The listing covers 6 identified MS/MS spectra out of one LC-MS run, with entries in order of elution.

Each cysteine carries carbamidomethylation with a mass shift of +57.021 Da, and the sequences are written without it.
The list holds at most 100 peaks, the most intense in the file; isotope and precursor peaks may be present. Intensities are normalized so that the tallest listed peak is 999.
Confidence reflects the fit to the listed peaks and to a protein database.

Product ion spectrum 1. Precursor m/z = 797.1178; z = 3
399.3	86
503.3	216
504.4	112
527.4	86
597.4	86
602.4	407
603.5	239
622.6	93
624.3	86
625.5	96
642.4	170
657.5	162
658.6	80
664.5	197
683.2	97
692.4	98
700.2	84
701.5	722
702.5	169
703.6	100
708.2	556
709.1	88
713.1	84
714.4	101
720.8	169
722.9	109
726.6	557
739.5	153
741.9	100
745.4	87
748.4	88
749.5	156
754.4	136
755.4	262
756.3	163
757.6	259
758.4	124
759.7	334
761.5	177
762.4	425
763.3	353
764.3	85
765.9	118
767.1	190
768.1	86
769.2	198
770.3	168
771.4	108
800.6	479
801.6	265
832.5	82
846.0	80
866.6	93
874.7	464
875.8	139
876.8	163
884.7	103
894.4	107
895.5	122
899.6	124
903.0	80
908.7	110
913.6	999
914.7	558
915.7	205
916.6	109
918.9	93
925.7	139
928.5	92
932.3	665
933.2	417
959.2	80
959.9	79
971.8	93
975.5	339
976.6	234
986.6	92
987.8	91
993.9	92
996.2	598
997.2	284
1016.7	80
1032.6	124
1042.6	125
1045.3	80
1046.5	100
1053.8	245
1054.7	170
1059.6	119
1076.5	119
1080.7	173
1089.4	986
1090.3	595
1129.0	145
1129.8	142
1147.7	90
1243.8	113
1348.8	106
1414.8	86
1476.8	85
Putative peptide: IVADKDYAVTANSKIVVVTAGVR [firm, 99%]
Fragment matches: 399.3 [b4], 503.3 [y5], 527.4 [b5], 602.4 [y6], 642.4 [b6], 657.5 [y13++], 701.5 [y7], 702.5 [y7 isotope], 708.2 [y14++], 726.6 [y21+++], 757.6 [y15++], 759.7 [y22+++], 800.6 [y8], 801.6 [y8 isotope], 874.7 [y17++], 894.4 [b17++], 913.6 [y9], 914.7 [y9 isotope], 932.3 [y18++], 975.5 [b9], 976.6 [b9 isotope], 996.2 [y19++], 1053.8 [y20++], 1076.5 [b10], 1089.4 [y21++], 1147.7 [b11], 1414.8 [y14], 1476.8 [b14]

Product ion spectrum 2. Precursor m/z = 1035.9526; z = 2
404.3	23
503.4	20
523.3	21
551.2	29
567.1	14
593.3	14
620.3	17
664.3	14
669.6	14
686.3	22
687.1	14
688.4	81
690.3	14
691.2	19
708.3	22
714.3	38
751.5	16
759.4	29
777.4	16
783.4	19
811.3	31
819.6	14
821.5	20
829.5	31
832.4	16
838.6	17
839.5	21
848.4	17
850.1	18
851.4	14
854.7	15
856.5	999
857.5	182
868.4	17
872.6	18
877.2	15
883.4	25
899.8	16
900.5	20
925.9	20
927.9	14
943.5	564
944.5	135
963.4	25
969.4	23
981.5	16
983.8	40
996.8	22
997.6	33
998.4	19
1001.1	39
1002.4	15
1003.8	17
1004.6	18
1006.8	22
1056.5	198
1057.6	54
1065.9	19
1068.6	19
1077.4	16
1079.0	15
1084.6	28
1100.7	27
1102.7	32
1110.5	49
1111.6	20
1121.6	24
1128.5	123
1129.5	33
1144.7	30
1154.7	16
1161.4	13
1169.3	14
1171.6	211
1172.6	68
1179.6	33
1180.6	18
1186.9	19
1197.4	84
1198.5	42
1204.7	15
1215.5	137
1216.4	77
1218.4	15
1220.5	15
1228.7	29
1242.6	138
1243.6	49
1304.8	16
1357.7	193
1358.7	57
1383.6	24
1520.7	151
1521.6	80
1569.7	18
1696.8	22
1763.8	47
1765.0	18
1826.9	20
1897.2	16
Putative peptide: FCGWYDADLSPAGQQEAR [firm, 99%]
Fragment matches: 523.3 [a4], 551.2 [b4], 686.3 [a5], 688.4 [y6], 714.3 [b5], 759.4 [y7], 811.3 [b6-H2O], 829.5 [b6], 839.5 [y8-NH3], 856.5 [y8], 857.5 [y8 isotope], 900.5 [b7], 943.5 [y9], 944.5 [y9 isotope], 1056.5 [y10], 1057.6 [y10 isotope], 1110.5 [b9-H2O], 1111.6 [b9-H2O isotope], 1128.5 [b9], 1129.5 [b9 isotope], 1171.6 [y11], 1172.6 [y11 isotope], 1197.4 [b10-H2O], 1215.5 [b10], 1216.4 [b10 isotope], 1242.6 [y12], 1243.6 [y12 isotope], 1357.7 [y13], 1358.7 [y13 isotope], 1383.6 [b12], 1520.7 [y14], 1521.6 [y14 isotope], 1696.8 [b15], 1763.8 [y16]

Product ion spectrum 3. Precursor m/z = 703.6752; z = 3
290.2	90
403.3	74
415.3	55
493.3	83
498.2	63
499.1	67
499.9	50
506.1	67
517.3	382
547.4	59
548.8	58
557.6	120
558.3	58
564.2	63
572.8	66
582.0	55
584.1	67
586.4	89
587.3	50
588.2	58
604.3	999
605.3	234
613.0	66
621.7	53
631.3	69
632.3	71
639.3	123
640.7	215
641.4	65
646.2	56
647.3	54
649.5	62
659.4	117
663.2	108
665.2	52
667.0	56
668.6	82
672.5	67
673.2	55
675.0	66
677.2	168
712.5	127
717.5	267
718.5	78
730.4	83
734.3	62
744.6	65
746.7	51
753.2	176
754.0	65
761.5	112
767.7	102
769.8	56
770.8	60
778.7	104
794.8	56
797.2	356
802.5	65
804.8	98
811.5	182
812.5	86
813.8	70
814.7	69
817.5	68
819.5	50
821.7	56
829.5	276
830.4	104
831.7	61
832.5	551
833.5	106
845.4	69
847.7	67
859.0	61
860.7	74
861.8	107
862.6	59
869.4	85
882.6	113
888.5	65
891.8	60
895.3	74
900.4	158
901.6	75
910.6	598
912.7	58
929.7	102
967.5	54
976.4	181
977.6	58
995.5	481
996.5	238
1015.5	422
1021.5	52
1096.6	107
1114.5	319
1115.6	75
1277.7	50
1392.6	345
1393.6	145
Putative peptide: GTGGVDTAAVADVYDISNLDR [firm, 99%]
Fragment matches: 290.2 [y2], 403.3 [y3], 415.3 [b10++], 517.3 [y4], 557.6 [b13++], 586.4 [y5-H2O], 588.2 [b7], 604.3 [y5], 639.3 [b14++], 640.7 [y11++], 659.4 [b8], 712.5 [b9-H2O], 717.5 [y6], 718.5 [y6 isotope], 730.4 [b9], 761.5 [y14++], 797.2 [b17++], 829.5 [b10], 830.4 [b10 isotope], 832.5 [y7], 833.5 [y7 isotope], 869.4 [y16++], 900.4 [b11], 910.6 [b19++], 976.4 [y19++], 995.5 [y8], 996.5 [y8 isotope], 1015.5 [b12], 1096.6 [b13-H2O], 1114.5 [b13], 1115.6 [b13 isotope], 1277.7 [b14], 1392.6 [b15], 1393.6 [b15 isotope]

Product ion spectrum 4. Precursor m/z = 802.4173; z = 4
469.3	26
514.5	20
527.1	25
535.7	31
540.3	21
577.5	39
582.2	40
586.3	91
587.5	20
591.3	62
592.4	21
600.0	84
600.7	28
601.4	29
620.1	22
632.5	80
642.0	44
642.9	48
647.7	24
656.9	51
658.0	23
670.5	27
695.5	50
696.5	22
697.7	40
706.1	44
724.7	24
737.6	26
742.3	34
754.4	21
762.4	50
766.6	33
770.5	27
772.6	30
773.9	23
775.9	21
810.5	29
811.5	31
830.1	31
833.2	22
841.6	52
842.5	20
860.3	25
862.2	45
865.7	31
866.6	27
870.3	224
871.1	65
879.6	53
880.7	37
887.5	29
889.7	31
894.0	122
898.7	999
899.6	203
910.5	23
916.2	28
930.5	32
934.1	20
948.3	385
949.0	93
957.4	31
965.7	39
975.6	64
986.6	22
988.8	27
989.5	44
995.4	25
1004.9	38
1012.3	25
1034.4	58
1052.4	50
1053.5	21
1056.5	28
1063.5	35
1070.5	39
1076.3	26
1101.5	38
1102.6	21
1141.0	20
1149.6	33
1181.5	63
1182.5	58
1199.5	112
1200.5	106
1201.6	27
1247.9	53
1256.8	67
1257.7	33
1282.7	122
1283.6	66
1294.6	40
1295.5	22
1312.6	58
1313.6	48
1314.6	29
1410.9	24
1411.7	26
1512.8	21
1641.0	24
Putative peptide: ELASQHDVDGFLVGGASLKPEFVDIINAKH [firm, 99%]
Fragment matches: 469.3 [y4], 632.5 [y18+++], 695.5 [y6], 696.5 [y6 isotope], 810.5 [y7], 870.3 [y16++], 894.0 [y25+++], 898.7 [y17++], 948.3 [y18++], 995.4 [b9], 1052.4 [b10], 1053.5 [b10 isotope], 1056.5 [y9], 1199.5 [b11 or b23++], 1282.7 [y11], 1283.6 [y11 isotope], 1312.6 [b12], 1313.6 [b12 isotope], 1410.9 [y12], 1411.7 [b13]

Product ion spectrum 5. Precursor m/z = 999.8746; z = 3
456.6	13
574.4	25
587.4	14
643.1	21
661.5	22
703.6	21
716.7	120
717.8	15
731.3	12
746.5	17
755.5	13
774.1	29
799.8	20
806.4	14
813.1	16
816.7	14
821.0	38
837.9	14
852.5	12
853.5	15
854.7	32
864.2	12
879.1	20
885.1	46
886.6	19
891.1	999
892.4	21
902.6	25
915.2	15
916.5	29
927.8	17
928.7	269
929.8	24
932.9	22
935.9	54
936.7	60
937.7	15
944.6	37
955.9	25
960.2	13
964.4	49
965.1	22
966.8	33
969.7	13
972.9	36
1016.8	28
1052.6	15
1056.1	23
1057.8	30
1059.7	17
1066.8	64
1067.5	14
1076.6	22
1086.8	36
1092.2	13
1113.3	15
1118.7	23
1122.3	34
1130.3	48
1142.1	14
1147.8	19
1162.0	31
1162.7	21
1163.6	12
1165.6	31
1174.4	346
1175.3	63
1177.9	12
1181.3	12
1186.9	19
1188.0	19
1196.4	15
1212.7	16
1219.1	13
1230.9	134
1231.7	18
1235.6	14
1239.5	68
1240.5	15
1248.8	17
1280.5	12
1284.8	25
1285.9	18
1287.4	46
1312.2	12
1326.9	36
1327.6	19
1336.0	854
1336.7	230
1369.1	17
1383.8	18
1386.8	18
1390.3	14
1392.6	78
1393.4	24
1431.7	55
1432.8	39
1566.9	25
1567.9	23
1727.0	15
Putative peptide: TIIPLISQCTPKVDFPQDQLEKLTGR [firm, 99%]
Fragment matches: 574.4 [y5], 716.7 [y12++], 774.1 [y13++], 891.1 [y23+++], 928.7 [y24+++], 944.6 [y8], 1066.8 [y18++], 1174.4 [y20++], 1230.9 [y21++], 1284.8 [y11], 1285.9 [y11 isotope], 1287.4 [y22++], 1336.0 [y23++], 1392.6 [y24++], 1431.7 [y12], 1432.8 [y12 isotope], 1566.9 [b14], 1567.9 [b14 isotope]

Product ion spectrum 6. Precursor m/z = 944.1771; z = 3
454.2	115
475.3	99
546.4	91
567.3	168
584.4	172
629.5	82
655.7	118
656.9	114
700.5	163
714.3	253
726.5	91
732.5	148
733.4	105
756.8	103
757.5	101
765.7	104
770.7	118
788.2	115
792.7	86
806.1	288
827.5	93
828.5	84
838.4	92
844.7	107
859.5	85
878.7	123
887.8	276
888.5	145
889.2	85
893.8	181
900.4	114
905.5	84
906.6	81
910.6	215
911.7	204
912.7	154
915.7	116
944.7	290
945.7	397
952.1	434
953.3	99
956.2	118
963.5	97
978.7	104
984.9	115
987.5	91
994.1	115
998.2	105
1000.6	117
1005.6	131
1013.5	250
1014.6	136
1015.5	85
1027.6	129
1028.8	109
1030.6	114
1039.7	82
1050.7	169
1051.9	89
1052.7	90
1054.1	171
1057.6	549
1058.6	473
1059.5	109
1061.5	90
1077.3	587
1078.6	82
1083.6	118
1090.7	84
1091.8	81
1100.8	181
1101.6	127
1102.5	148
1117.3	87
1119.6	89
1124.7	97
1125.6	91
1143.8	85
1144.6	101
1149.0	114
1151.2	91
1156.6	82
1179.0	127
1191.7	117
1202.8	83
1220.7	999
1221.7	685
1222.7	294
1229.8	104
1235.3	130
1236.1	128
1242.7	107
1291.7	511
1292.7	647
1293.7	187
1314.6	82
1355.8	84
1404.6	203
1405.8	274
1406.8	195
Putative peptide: AIADNVKDWSKVVLAYEPVWAIGTGK [firm, 99%]
Fragment matches: 475.3 [y5], 546.4 [y6], 567.3 [b6-NH3], 584.4 [b6], 732.5 [y7], 770.7 [b14++], 806.1 [b15++], 827.5 [b8], 910.6 [y9-H2O], 952.1 [b17++], 1000.6 [b18++], 1013.5 [b9], 1014.6 [b9 isotope], 1057.6 [y10], 1220.7 [y11], 1221.7 [y11 isotope], 1235.3 [b22++], 1291.7 [y12]

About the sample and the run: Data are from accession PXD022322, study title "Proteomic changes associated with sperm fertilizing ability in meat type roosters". organism=Gallus gallus. The sample: material: spermatozoa. Digestion of the proteins employed trypsin. Instrument | LTQ Orbitrap Velos. The fragment scans are low resolution (about ±0.5 m/z).